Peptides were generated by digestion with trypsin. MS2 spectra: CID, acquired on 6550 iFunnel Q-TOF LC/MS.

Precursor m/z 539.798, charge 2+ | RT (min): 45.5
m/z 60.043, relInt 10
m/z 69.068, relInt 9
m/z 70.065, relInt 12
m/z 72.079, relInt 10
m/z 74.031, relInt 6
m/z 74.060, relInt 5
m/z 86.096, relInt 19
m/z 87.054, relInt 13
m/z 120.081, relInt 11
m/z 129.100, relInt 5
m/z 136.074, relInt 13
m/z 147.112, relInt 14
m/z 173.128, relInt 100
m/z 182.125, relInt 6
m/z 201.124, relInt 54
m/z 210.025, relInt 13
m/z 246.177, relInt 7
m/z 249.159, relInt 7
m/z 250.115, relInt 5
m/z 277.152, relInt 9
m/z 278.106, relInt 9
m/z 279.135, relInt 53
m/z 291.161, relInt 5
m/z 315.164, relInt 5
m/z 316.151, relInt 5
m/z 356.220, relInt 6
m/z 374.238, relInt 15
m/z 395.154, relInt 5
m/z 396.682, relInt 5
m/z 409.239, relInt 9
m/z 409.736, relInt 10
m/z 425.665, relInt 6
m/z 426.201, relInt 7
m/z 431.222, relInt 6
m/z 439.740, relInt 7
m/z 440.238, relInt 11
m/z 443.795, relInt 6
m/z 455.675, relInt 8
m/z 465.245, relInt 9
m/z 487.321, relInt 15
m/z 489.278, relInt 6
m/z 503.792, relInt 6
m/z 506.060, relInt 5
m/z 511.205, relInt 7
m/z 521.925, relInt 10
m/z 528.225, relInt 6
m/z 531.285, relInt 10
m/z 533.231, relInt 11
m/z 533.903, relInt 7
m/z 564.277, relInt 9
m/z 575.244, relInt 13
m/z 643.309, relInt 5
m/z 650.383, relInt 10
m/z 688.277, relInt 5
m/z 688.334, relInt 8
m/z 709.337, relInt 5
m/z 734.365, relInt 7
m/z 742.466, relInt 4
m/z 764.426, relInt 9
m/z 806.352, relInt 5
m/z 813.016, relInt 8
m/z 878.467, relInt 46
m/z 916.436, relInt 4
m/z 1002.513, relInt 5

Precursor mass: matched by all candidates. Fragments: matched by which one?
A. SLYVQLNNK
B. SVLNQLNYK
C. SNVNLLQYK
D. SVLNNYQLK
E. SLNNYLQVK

E; SLNNYLQVK.

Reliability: secure, 99%
Identified fragments:
- 147.112: y1
- 246.177: y2
- 374.238: y3
- 487.321: y4
- 650.383: y5
- 764.426: y6
- 878.467: y7
- 439.740: y7 2+
- 201.124: b2
- 315.164: b3
- 129.100: y1-H2O
- 431.222: y7-NH3 2+
- 575.244: b5-NH3
- 688.334: b6-NH3
- 173.128: a2
- 531.285: p-NH3 2+
- 249.159: int(YL-CO)
- 277.152: int(YL)
- 72.079: immonium V
- 86.096: immonium L/I
- 87.054: immonium N
- 136.074: immonium Y